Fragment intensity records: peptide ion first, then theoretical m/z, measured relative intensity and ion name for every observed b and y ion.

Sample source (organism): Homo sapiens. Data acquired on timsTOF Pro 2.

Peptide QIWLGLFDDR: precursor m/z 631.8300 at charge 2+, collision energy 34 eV
242.150 / 33 [b2]
290.146 / 47 [y2]
405.173 / 31 [y3]
428.229 / 30 [b3]
552.241 / 43 [y4]
598.335 / 19 [b5]
665.325 / 21 [y5]
722.347 / 100 [y6]
835.431 / 51 [y7]
1021.510 / 86 [y8]
1134.594 / 6 [y9]

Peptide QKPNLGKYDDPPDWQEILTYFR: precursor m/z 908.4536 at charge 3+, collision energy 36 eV
257.161 / 65 [b2]
485.251 / 34 [y3]
535.287 / 37 [y8(2+)]
580.291 / 79 [b10(2+)]
586.298 / 63 [y4]
628.327 / 100 [y9(2+)]
699.382 / 63 [y5]
734.857 / 16 [b13(2+)]
782.893 / 81 [y12(2+)]
812.466 / 18 [y6]
941.509 / 76 [y7]
1012.989 / 53 [b17(2+)]
1069.531 / 92 [b18(2+)]
1069.568 / 71 [y8]
1072.010 / 55 [y17(2+)]
1120.055 / 35 [b19(2+)]
1159.574 / 79 [b10]
1201.587 / 35 [b20(2+)]
1234.100 / 74 [y20(2+)]
1255.647 / 21 [y9]
1256.627 / 84 [b11]
1370.674 / 37 [y10]
1467.727 / 18 [y11]
1564.779 / 24 [y12]

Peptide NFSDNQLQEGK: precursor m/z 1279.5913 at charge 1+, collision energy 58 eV
262.119 / 64 [b2]
461.235 / 32 [y4]
464.178 / 43 [b4]
574.320 / 42 [y5]
578.221 / 29 [b5]
702.378 / 35 [y6]
706.279 / 100 [b6]
816.421 / 85 [y7]
819.363 / 17 [b7]
931.448 / 97 [y8]
947.422 / 78 [b8]
1076.464 / 14 [b9]
1133.486 / 46 [b10]
1165.548 / 30 [y10]

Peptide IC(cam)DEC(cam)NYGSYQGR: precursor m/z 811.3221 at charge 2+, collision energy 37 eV
274.122 / 40 [b2]
360.199 / 100 [y3]
389.149 / 35 [b3]
518.192 / 40 [b4]
523.262 / 65 [y4]
610.294 / 40 [y5]
667.316 / 55 [y6]
678.222 / 32 [b5]
792.265 / 7 [b6]
830.379 / 13 [y7]
944.422 / 28 [y8]
955.328 / 36 [b7]
1104.453 / 25 [y9]
1233.495 / 13 [y10]
1348.522 / 16 [y11]
1508.553 / 13 [y12]

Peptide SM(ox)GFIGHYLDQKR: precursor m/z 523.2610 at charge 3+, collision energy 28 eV
480.257 / 100 [y7(2+)]
546.299 / 12 [y4]
609.270 / 12 [b6]
659.383 / 40 [y5]
667.354 / 42 [y11(2+)]
822.447 / 15 [y6]

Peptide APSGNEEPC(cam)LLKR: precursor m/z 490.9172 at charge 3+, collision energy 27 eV
256.129 / 6 [b3]
303.214 / 23 [y2]
345.210 / 14 [y5(2+)]
393.736 / 100 [y6(2+)]
416.298 / 7 [y3]
522.779 / 13 [y8(2+)]
529.382 / 33 [y4]
556.236 / 27 [b6]
579.800 / 12 [y9(2+)]
608.311 / 11 [y10(2+)]
651.827 / 35 [y11(2+)]
689.413 / 13 [y5]
786.465 / 40 [y6]
915.508 / 25 [y7]
1044.551 / 6 [y8]
1158.594 / 23 [y9]

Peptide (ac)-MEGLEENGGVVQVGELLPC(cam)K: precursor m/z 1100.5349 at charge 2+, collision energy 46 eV
360.122 / 64 [b3]
404.196 / 90 [y3]
473.206 / 46 [b4]
517.280 / 64 [y4]
602.249 / 15 [b5]
816.428 / 31 [y7]
915.497 / 15 [y8]
1043.555 / 100 [y9]
1298.714 / 33 [y12]
1384.641 / 60 [b13]
1598.821 / 73 [y15]

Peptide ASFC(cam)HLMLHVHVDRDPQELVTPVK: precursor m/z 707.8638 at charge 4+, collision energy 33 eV
343.234 / 67 [y3]
549.255 / 50 [b9(2+)]
598.789 / 49 [b10(2+)]
603.234 / 23 [b5]
656.434 / 80 [y6]
698.875 / 26 [y12(2+)]
716.318 / 35 [b6]
716.852 / 25 [b12(2+)]
748.409 / 22 [y13(2+)]
774.366 / 22 [b13(2+)]
816.939 / 34 [y14(2+)]
847.359 / 74 [b7]
866.473 / 27 [y15(2+)]
935.003 / 28 [y16(2+)]
960.443 / 12 [b8]
1010.588 / 10 [y9]
1087.007 / 65 [b18(2+)]
1097.502 / 25 [b9]
1113.607 / 100 [y19(2+)]
1143.549 / 32 [b19(2+)]
1243.607 / 26 [b21(2+)]
1432.698 / 54 [b12]

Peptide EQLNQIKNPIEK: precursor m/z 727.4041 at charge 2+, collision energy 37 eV
258.108 / 84 [b2]
276.155 / 14 [y2]
371.193 / 30 [b3]
485.235 / 34 [b4]
486.292 / 100 [y4]
600.335 / 81 [y5]
613.294 / 75 [b5]
726.378 / 32 [b6]
728.430 / 23 [y6]
841.514 / 42 [y7]
854.473 / 41 [b7]
968.516 / 14 [b8]
1083.616 / 49 [y9]
1178.653 / 74 [b10]
1196.700 / 19 [y10]

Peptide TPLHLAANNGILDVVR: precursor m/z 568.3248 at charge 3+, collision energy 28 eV
301.187 / 25 [y5(2+)]
312.192 / 15 [b3]
373.256 / 24 [y3]
409.730 / 32 [b8(2+)]
449.251 / 8 [b4]
466.751 / 32 [b9(2+)]
488.283 / 47 [y4]
495.262 / 100 [b10(2+)]
562.335 / 57 [b5]
601.367 / 79 [y5]
633.372 / 15 [b6]
704.409 / 30 [b7]
714.451 / 51 [y6]
771.472 / 31 [y7]
818.452 / 32 [b8]
989.516 / 31 [b10]
1070.595 / 29 [y10]
1102.600 / 18 [b11]

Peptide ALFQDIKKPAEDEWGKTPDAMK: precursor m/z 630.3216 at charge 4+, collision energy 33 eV
278.153 / 11 [y2]
332.197 / 67 [b3]
349.190 / 72 [y3]
424.221 / 50 [y8(2+)]
517.260 / 78 [y9(2+)]
561.270 / 100 [y5]
575.282 / 17 [b5]
639.295 / 77 [y11(2+)]
662.318 / 94 [y6]
739.335 / 66 [y13(2+)]
787.861 / 30 [y14(2+)]
790.413 / 43 [y7]
847.434 / 78 [y8]
851.909 / 42 [y15(2+)]
915.956 / 43 [y16(2+)]
1030.012 / 51 [y18(2+)]
1033.514 / 11 [y9]
1041.609 / 12 [b9]
1085.544 / 26 [b19(2+)]
1162.556 / 47 [y10]

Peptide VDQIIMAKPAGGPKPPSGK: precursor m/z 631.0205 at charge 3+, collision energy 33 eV
343.161 / 100 [b3]
384.224 / 7 [y8(2+)]
388.219 / 22 [y4]
412.735 / 15 [y9(2+)]
448.253 / 4 [y10(2+)]
450.255 / 14 [b8(2+)]
456.245 / 30 [b4]
485.272 / 72 [y5]
496.780 / 59 [y11(2+)]
534.299 / 7 [b10(2+)]
560.827 / 43 [y12(2+)]
569.329 / 13 [b5]
596.346 / 23 [y13(2+)]
613.367 / 3 [y6]
661.866 / 28 [y14(2+)]
710.420 / 6 [y7]
718.408 / 41 [y15(2+)]
752.421 / 5 [b15(2+)]
767.441 / 11 [y8]
771.407 / 8 [b7]
774.950 / 22 [y16(2+)]
824.462 / 13 [y9]
838.979 / 11 [y17(2+)]
895.500 / 10 [y10]
896.493 / 10 [y18(2+)]
899.502 / 7 [b8]
992.552 / 62 [y11]
996.555 / 4 [b9]
1120.647 / 11 [y12]
1191.684 / 15 [y13]
1322.725 / 2 [y14]